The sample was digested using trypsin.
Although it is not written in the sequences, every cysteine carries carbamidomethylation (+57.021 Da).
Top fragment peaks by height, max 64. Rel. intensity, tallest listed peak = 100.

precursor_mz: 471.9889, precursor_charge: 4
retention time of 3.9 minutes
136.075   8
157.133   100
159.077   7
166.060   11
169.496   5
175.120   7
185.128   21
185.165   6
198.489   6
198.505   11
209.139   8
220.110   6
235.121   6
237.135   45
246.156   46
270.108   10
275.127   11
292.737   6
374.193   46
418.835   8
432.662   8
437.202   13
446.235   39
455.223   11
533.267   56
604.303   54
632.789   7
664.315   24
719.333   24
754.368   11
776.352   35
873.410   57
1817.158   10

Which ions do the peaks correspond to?
175.120 → y_1
246.156 → y_2
446.235 → y_4
533.267 → y_5
604.303 → y_6
719.333 → y_7
776.352 → y_8
873.410 → y_9
437.202 → y_9 2+
664.315 → y_13 2+
185.128 → b_2
157.133 → a_2
159.077 → int. AS
209.139 → int. VH-CO
235.121 → int. HP
237.135 → int. VH
270.108 → int. PGD
275.127 → int. HH
374.193 → int. VHH
455.223 → int. PDKN

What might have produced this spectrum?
{"AIVHHPDKNPGDASAEAR": "99%"}

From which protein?
J domain-containing protein (SMACR_02254, A0A8S8ZID9), residues 682 to 699.